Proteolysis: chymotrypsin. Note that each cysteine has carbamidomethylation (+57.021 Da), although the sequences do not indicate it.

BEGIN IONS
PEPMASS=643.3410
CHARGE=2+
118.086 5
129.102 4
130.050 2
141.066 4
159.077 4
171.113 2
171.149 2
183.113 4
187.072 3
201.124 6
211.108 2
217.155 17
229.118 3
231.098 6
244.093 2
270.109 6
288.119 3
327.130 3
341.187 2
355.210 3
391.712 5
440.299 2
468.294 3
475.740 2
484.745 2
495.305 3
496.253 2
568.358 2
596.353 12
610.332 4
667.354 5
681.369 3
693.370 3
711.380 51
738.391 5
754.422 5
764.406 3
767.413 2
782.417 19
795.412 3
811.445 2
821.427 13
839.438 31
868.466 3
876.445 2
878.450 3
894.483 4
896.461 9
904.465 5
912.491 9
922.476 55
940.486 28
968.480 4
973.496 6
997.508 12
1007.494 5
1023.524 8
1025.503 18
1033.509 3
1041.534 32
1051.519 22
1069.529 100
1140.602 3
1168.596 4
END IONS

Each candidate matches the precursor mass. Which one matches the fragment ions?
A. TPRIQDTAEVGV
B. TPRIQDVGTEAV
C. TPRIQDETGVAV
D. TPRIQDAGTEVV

Chosen: D (TPRIQDAGTEVV).

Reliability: near certain, 99%
Ion assignments: 118.086 y1 +V, 217.155 y2 +V, 355.210 b3 +TPR, 468.294 b4 +I, 596.353 b5 +Q, 711.380 b6 +D, 782.417 b7 +A, 391.712 b7²⁺, 839.438 b8 +G, 940.486 b9 +T, 1069.529 b10 +E, 1168.596 b11 +V, 693.370 b6-H2O, 764.406 b7-H2O, 821.427 b8-H2O, 922.476 b9-H2O, 1051.519 b10-H2O, 171.113 a2, 440.299 a4, 568.358 a5, 754.422 a7, 811.445 a8, 912.491 a9, 1041.534 a10, 1140.602 a11, 141.066 GT-H2O internal, 159.077 GT internal, 187.072 DA internal, 201.124 EV-CO internal, 211.108 EV-H2O internal, 229.118 EV internal, 231.098 TE internal, 244.093 QD internal, 270.109 GTE-H2O internal, 288.119 GTE internal, 495.305 PRIQ internal, 610.332 PRIQD internal, 681.369 PRIQDA internal